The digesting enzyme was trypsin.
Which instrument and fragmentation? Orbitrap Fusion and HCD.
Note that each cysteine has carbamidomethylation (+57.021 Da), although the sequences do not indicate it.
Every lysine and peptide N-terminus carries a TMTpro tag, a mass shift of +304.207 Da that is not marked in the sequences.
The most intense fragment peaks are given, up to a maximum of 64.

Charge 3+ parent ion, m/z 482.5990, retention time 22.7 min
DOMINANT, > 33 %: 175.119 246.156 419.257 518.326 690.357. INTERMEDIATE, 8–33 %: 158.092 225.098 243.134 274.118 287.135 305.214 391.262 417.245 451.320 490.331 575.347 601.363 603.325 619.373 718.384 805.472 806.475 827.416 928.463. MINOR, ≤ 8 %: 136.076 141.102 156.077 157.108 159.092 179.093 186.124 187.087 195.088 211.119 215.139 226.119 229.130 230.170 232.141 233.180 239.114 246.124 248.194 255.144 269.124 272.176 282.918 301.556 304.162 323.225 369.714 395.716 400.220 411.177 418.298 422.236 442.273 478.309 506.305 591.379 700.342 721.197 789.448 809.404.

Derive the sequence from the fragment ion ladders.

The 3+ precursor at m/z 482.5990 corresponds to a neutral mass of 1444.775 Da.

y ladder (C-terminus first), start = water + proton (19.018):
y1 175.119: +156.101 = R
y2 304.162: +129.043 = E
y3 417.245: +113.083 = L/I
y4 603.325: +186.080 = W
y5 690.357: +87.032 = S
y6 827.416: +137.059 = H
y7 928.463: +101.047 = T
Final y -> MH+: 517.32 = a gap that could be G + R, or N + V, after taking off the terminal +304.21

b series from the N-terminal end, starting value H+ (1.007):
b1 419.257: +418.250 = N with the terminal +304.21
b2 518.326: +99.069 = V
b3 619.373: +101.047 = T

The peptide in the match is NVTHSWIER, at 1444.775 Da by calculation. The mass differences alone cannot distinguish L from I.

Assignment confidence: very high
Ions assigned: 419.257 is b1 | 175.119 is y1 | 690.357 is y5 | 518.326 is b2 | 619.373 is b3 | 603.325 is y4 | 274.118 is int SW | 490.331 is a2 | 601.363 is b3-H2O | 158.092 is y1-NH3 | 827.416 is y6 | 305.214 is tag ion | 417.245 is y3 | 287.135 is y2-NH3 | 225.098 is int HS | 928.463 is y7 | 391.262 is a1 | 243.134 is int IE | 246.124 is int SW-CO | 400.220 is y3-NH3 | 304.162 is y2 | 591.379 is a3 | 809.404 is y6-H2O | 411.177 is int HSW | 157.108 is y1-H2O | 239.114 is int TH | 422.236 is b5²⁺ | 159.092 is imm. W | 369.714 is b4-H2O²⁺ | 211.119 is int TH-CO | 215.139 is int IE-CO